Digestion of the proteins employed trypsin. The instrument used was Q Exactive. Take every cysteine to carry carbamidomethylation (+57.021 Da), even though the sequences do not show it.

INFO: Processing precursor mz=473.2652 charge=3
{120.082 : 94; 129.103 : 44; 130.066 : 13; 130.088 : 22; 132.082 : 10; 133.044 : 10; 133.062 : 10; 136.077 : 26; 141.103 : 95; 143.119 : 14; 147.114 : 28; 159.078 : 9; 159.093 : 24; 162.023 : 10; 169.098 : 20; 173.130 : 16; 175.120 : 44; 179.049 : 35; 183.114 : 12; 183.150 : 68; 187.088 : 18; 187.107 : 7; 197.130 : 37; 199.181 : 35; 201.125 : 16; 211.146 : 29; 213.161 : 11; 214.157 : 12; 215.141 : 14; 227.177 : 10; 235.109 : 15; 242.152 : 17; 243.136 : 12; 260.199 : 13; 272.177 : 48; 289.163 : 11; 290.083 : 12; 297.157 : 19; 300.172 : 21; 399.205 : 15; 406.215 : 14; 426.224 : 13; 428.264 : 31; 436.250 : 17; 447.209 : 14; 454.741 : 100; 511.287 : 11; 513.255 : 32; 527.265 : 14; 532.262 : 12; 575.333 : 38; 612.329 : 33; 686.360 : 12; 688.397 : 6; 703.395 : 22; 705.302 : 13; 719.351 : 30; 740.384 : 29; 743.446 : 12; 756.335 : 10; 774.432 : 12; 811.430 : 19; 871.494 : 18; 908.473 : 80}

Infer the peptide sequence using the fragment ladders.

Precursor: m/z 473.2652; charge: 3+; neutral mass: 1416.774 Da.

y-ion series, C-terminus onward, starting at 19.018 (water plus a proton):
y1 175.120: +156.102 = R
y(n) 289.163: +114.043 = perhaps N, or G + G
y(n) 426.224: +137.061 = H
y(n) 513.255: +87.031 = S
y(n) 612.329: +99.074 = V
y(n) 740.384: +128.055 = Q
y(n) 811.430: +71.046 = A
y(n) 908.473: +97.043 = P
End of the y ladder to MH+: 509.31 = a gap (residues unknown)

Together the steps give (509.31 Da)PAQVSH(114.043 Da)R, with each open stretch written as its mass.

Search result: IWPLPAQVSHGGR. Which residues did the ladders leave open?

Gap 509.31 -> IWPL (509.300)
Gap 114.043 -> GG (114.043)
Calculated mass 1416.763 Da; observed 1416.774 Da.

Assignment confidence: 99%
Peak labels:
159.09 → immonium W
175.12 → y1+
272.18 → a2+
289.16 → y3+
297.16 → int. PAQ
300.17 → b2+
406.22 → y8++
426.22 → y4+
454.74 → y9++
511.29 → y10++
513.26 → y5+
612.33 → y6+
740.38 → y7+
811.43 → y8+
908.47 → y9+